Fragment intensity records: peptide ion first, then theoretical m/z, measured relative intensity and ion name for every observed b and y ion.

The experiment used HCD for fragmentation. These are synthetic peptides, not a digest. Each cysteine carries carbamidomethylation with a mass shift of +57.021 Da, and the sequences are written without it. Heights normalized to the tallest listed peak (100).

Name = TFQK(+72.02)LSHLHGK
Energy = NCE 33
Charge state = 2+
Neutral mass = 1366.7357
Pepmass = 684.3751
|| mass/charge || Rel. Int. || Ion ||
|| 147.113 || 23 || y1 ||
|| 204.134 || 74 || y2 ||
|| 249.123 || 8 || b2 ||
|| 341.193 || 96 || y3 ||
|| 454.277 || 59 || y4 ||
|| 591.336 || 100 || y5 ||

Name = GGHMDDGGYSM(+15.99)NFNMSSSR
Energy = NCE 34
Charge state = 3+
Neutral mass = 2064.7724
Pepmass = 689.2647
|| mass/charge || Rel. Int. || Ion ||
|| 175.119 || 25 || y1 ||
|| 252.109 || 33 || b3 ||
|| 262.151 || 9 || y2 ||
|| 307.105 || 2 || b6++ ||
|| 349.183 || 21 || y3 ||
|| 383.150 || 6 || b4 ||
|| 436.215 || 61 || y4 ||
|| 489.175 || 2 || b10++ ||
|| 498.177 || 10 || b5 ||
|| 562.692 || 3 || b11++ ||
|| 567.255 || 54 || y5 ||
|| 613.203 || 16 || b6 ||
|| 670.225 || 9 || b7 ||
|| 681.298 || 100 || y6 ||
|| 727.246 || 50 || b8 ||
|| 828.367 || 41 || y7 ||
|| 890.310 || 36 || b9 ||
|| 942.410 || 50 || y8 ||
|| 977.342 || 19 || b10 ||
|| 1089.445 || 4 || y9 ||
|| 1124.377 || 4 || b11 ||
|| 1176.477 || 2 || y10 ||
|| 1238.420 || 8 || b12 ||

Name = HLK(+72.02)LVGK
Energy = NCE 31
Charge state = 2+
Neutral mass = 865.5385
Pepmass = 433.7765
|| mass/charge || Rel. Int. || Ion ||
|| 147.113 || 80 || y1 ||
|| 204.134 || 100 || y2 ||
|| 251.150 || 73 || b2 ||
|| 282.679 || 2 || b4++ ||
|| 303.203 || 33 || y3 ||
|| 332.213 || 2 || b5++ ||
|| 360.724 || 1 || b6++ ||
|| 451.266 || 54 || b3 ||
|| 564.350 || 72 || b4 ||
|| 616.403 || 73 || y5 ||
|| 663.419 || 39 || b5 ||
|| 720.440 || 11 || b6 ||
|| 729.487 || 54 || y6 ||

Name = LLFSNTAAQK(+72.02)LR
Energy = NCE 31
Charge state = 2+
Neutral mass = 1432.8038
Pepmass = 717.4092
|| mass/charge || Rel. Int. || Ion ||
|| 175.119 || 50 || y1 ||
|| 227.175 || 100 || b2 ||
|| 288.203 || 17 || y2 ||
|| 374.244 || 14 || b3 ||
|| 461.276 || 9 || b4 ||
|| 487.275 || 6 || y8++ ||
|| 488.319 || 22 || y3 ||
|| 530.791 || 4 || y9++ ||
|| 616.378 || 19 || y4 ||
|| 630.353 || 1 || b11++ ||
|| 676.366 || 9 || b6 ||
|| 687.415 || 51 || y5 ||
|| 747.404 || 3 || b7 ||
|| 758.452 || 79 || y6 ||
|| 859.500 || 48 || y7 ||
|| 946.499 || 1 || b9 ||
|| 973.543 || 44 || y8 ||
|| 1060.575 || 77 || y9 ||
|| 1207.643 || 61 || y10 ||
|| 1320.727 || 5 || y11 ||

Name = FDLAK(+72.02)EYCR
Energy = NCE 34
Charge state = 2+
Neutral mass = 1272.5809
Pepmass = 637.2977
|| mass/charge || Rel. Int. || Ion ||
|| 175.119 || 100 || y1 ||
|| 263.103 || 25 || b2 ||
|| 376.187 || 10 || b3 ||
|| 627.255 || 10 || y4 ||

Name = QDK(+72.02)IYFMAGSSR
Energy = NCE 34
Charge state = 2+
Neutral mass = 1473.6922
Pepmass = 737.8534
|| mass/charge || Rel. Int. || Ion ||
|| 175.119 || 16 || y1 ||
|| 244.093 || 6 || b2 ||
|| 262.151 || 2 || y2 ||
|| 349.183 || 3 || y3 ||
|| 406.204 || 10 || y4 ||
|| 444.209 || 28 || b3 ||
|| 477.242 || 17 || y5 ||
|| 557.293 || 3 || b4 ||
|| 608.282 || 25 || y6 ||
|| 755.350 || 42 || y7 ||
|| 918.414 || 100 || y8 ||
|| 1031.498 || 38 || y9 ||
|| 1231.614 || 15 || y10 ||
|| 1346.641 || 7 || y11 ||

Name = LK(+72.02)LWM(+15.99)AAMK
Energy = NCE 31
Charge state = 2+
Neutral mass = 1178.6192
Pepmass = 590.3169
|| mass/charge || Rel. Int. || Ion ||
|| 147.113 || 40 || y1 ||
|| 278.153 || 9 || y2 ||
|| 314.207 || 100 || b2 ||
|| 349.190 || 11 || y3 ||
|| 377.175 || 1 || y6++ ||
|| 380.707 || 1 || b5++ ||
|| 420.228 || 21 || y4 ||
|| 427.292 || 19 || b3 ||
|| 517.264 || 7 || b8++ ||
|| 533.775 || 11 || y8++ ||
|| 567.263 || 24 || y5 ||
|| 613.371 || 2 || b4 ||
|| 753.342 || 51 || y6 ||
|| 831.443 || 7 || b6 ||
|| 866.426 || 100 || y7 ||
|| 1066.542 || 14 || y8 ||

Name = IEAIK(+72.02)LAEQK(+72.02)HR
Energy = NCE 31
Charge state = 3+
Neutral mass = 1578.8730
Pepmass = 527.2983
|| mass/charge || Rel. Int. || Ion ||
|| 175.119 || 68 || y1 ||
|| 243.134 || 100 || b2 ||
|| 312.178 || 22 || y2 ||
|| 314.189 || 51 || b5++ ||
|| 385.201 || 5 || y5++ ||
|| 420.720 || 5 || y6++ ||
|| 427.255 || 4 || b4 ||
|| 477.262 || 25 || y7++ ||
|| 512.294 || 30 || y3 ||
|| 577.320 || 71 || y8++ ||
|| 627.371 || 6 || b5 ||
|| 633.862 || 18 || y9++ ||
|| 634.858 || 6 || b10++ ||
|| 640.353 || 16 || y4 ||
|| 669.380 || 76 || y10++ ||
|| 733.902 || 28 || y11++ ||
|| 740.455 || 1 || b6 ||
|| 769.395 || 60 || y5 ||
|| 811.492 || 1 || b7 ||
|| 840.432 || 82 || y6 ||
|| 953.516 || 72 || y7 ||
|| 1153.632 || 11 || y8 ||

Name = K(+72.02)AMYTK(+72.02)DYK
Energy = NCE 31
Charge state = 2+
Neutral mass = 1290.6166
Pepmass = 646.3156
|| mass/charge || Rel. Int. || Ion ||
|| 147.113 || 92 || y1 ||
|| 272.160 || 100 || b2 ||
|| 310.176 || 37 || y2 ||
|| 403.201 || 44 || b3 ||
|| 425.203 || 19 || y3 ||
|| 546.258 || 14 || y8++ ||
|| 566.264 || 21 || b4 ||
|| 573.263 || 7 || b8++ ||
|| 625.319 || 26 || y4 ||
|| 726.367 || 29 || y5 ||
|| 889.430 || 29 || y6 ||
|| 1020.471 || 79 || y7 ||
|| 1091.508 || 20 || y8 ||

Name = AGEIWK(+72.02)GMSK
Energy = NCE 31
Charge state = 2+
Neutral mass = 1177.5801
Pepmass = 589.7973
|| mass/charge || Rel. Int. || Ion ||
|| 129.066 || 48 || b2 ||
|| 147.113 || 27 || y1 ||
|| 234.145 || 22 || y2 ||
|| 258.108 || 95 || b3 ||
|| 311.665 || 1 || y5++ ||
|| 365.185 || 5 || y3 ||
|| 371.193 || 11 || b4 ||
|| 379.198 || 1 || b6++ ||
|| 404.705 || 9 || y6++ ||
|| 422.207 || 54 || y4 ||
|| 461.247 || 16 || y7++ ||
|| 525.768 || 1 || y8++ ||
|| 557.272 || 8 || b5 ||
|| 622.323 || 48 || y5 ||
|| 757.388 || 2 || b6 ||
|| 808.402 || 100 || y6 ||
|| 921.486 || 32 || y7 ||
|| 945.450 || 2 || b8 ||
|| 1050.529 || 4 || y8 ||
|| 1107.550 || 5 || y9 ||

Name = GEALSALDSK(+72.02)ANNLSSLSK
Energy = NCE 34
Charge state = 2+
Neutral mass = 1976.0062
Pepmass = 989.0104
|| mass/charge || Rel. Int. || Ion ||
|| 147.113 || 10 || y1 ||
|| 187.071 || 57 || b2 ||
|| 234.145 || 27 || y2 ||
|| 258.108 || 100 || b3 ||
|| 347.229 || 11 || y3 ||
|| 371.193 || 13 || b4 ||
|| 434.261 || 25 || y4 ||
|| 458.225 || 12 || b5 ||
|| 521.293 || 42 || y5 ||
|| 529.262 || 15 || b6 ||
|| 610.828 || 2 || y11++ ||
|| 634.377 || 14 || y6 ||
|| 642.346 || 15 || b7 ||
|| 748.420 || 20 || y7 ||
|| 772.384 || 2 || b15++ ||
|| 862.463 || 36 || y8 ||
|| 933.500 || 52 || y9 ||
|| 1133.616 || 20 || y10 ||
|| 1220.648 || 46 || y11 ||
|| 1335.675 || 69 || y12 ||
|| 1448.759 || 41 || y13 ||
|| 1519.796 || 25 || y14 ||
|| 1606.828 || 29 || y15 ||

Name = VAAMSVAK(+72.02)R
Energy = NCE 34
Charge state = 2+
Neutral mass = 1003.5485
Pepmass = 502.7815
|| mass/charge || Rel. Int. || Ion ||
|| 171.113 || 27 || b2 ||
|| 175.119 || 29 || y1 ||
|| 242.150 || 1 || b3 ||
|| 375.235 || 9 || y2 ||
|| 417.729 || 2 || y7++ ||
|| 446.272 || 11 || y3 ||
|| 460.222 || 1 || b5 ||
|| 834.450 || 100 || y7 ||

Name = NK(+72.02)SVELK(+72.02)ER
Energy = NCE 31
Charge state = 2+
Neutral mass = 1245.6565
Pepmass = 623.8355
|| mass/charge || Rel. Int. || Ion ||
|| 175.119 || 46 || y1 ||
|| 304.162 || 13 || y2 ||
|| 315.166 || 55 || b2 ||
|| 315.658 || 1 || b5++ ||
|| 372.200 || 1 || b6++ ||
|| 402.198 || 6 || b3 ||
|| 472.258 || 3 || b7++ ||
|| 501.267 || 4 || b4 ||
|| 504.278 || 10 || y3 ||
|| 536.780 || 4 || b8++ ||
|| 566.814 || 3 || y8++ ||
|| 617.362 || 21 || y4 ||
|| 746.404 || 44 || y5 ||
|| 845.473 || 22 || y6 ||
|| 932.505 || 100 || y7 ||